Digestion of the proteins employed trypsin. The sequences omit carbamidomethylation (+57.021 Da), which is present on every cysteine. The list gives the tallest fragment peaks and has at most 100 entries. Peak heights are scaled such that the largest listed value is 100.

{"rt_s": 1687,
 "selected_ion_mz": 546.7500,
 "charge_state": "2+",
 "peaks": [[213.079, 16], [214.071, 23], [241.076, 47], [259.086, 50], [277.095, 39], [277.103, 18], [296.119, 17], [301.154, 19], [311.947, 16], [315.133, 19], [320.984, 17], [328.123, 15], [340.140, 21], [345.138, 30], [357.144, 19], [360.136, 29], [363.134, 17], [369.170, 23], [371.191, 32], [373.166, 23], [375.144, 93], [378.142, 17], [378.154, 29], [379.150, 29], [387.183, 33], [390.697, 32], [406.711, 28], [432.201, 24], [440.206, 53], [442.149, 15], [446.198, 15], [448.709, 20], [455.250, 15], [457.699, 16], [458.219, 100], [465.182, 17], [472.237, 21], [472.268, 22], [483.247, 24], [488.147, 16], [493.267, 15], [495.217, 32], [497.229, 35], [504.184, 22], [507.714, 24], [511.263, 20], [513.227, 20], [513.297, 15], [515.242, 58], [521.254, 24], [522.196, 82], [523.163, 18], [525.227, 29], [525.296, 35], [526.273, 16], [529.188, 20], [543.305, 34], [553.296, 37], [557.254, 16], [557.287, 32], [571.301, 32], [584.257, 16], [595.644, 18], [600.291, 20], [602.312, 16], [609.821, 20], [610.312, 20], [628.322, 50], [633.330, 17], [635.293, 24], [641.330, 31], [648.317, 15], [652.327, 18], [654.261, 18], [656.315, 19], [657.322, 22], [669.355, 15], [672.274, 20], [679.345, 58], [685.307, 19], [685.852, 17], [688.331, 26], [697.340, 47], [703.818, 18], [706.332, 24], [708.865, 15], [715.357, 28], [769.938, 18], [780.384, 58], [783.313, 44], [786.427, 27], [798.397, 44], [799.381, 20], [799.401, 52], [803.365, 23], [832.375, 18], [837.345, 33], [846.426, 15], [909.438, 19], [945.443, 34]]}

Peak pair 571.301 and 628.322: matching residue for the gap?
Subtraction gives 57.021, which matches the residue mass of glycine (G) (57.021).

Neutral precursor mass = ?
1091.485 Da, the result of (m/z minus 1.00728) times 2.

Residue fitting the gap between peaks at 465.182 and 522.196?
The difference is 57.014, which corresponds to glycine (G), residue mass 57.021.

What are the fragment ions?
  277.103 y(2)
  378.154 y(3)
  465.182 y(4)
  522.196 y(5)
  635.293 y(6)
  837.345 y(8)
  371.191 b(4)
  458.219 b(5)
  571.301 b(6)
  628.322 b(7)
  715.357 b(8)
  945.443 b(10)
  259.086 y(2)-H2O
  360.136 y(3)-H2O
  504.184 y(5)-H2O
  440.206 b(5)-H2O
  553.296 b(6)-H2O
  610.312 b(7)-H2O
  697.340 b(8)-H2O
  798.397 b(9)-H2O
  387.183 internal AIDS

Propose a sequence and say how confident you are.
AAIDSLGSTEE
Assignment confidence: 99%

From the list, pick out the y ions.
y2, y3, y4, y5, y6 and y8.

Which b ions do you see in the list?
b4, b5, b6, b7, b8 and b10.